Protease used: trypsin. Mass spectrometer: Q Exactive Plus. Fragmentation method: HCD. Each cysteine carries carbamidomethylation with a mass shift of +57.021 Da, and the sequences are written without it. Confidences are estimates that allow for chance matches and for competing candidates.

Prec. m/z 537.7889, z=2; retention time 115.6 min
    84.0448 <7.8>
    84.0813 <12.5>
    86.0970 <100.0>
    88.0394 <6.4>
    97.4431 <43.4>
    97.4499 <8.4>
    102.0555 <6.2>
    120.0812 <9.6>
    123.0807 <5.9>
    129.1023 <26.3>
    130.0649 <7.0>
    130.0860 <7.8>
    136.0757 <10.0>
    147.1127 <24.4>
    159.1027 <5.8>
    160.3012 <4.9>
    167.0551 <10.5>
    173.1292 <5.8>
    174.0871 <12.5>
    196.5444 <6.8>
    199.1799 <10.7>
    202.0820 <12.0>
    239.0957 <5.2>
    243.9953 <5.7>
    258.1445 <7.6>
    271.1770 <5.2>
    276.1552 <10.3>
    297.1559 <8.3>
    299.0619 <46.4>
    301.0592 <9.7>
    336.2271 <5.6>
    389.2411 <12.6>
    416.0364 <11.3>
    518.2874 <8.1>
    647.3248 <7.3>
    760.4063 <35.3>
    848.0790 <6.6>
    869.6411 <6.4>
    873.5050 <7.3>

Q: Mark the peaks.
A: 147.1127 (y1), 276.1552 (y2), 389.2411 (y3), 518.2874 (y4), 647.3248 (y5), 760.4063 (y6), 202.0820 (b2), 129.1023 (y1-H2O), 130.0860 (y1-NH3), 258.1445 (y2-H2O), 297.1559 (b3-H2O), 174.0871 (a2), 84.0448 (imm. E-H2O), 84.0813 (imm. K-NH3), 86.0970 (imm. L/I), 102.0555 (imm. E)

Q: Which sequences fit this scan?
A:
1. NSILEELEK - confident, 99%